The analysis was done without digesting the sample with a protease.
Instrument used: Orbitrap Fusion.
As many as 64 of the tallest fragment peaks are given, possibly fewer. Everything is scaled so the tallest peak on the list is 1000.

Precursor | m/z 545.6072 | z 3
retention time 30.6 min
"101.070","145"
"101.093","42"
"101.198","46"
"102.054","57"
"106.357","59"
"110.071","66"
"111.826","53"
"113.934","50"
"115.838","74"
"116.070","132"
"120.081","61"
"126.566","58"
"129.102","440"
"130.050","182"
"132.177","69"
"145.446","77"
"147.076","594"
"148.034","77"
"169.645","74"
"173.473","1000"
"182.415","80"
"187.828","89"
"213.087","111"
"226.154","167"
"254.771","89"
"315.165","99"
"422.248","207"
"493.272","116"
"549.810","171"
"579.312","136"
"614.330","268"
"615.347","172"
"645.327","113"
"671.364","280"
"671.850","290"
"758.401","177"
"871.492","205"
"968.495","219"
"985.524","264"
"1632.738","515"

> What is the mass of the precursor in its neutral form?
The neutral mass is 1633.800 Da, from (m/z − 1.00728) × 3.

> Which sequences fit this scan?
1) LDKKDASINIENM(+15.99)Q (0.99)

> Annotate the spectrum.
y_1 at 147.08, b_6 at 671.36, b_11++ at 614.33, b_9 at 985.52, b_9-NH3 at 968.50, b_8 at 871.49, y_1-NH3 at 130.05, b_7 at 758.40, b_10++ at 549.81, imm Q at 101.07, b_9++ at 493.27, int KDA at 315.17, imm E at 102.05

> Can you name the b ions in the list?
b6, b7, b8, b9, b10 and b11.

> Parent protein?
Myelin protein zero-like protein 1 (MPZL1, O95297), residues 113 to 126.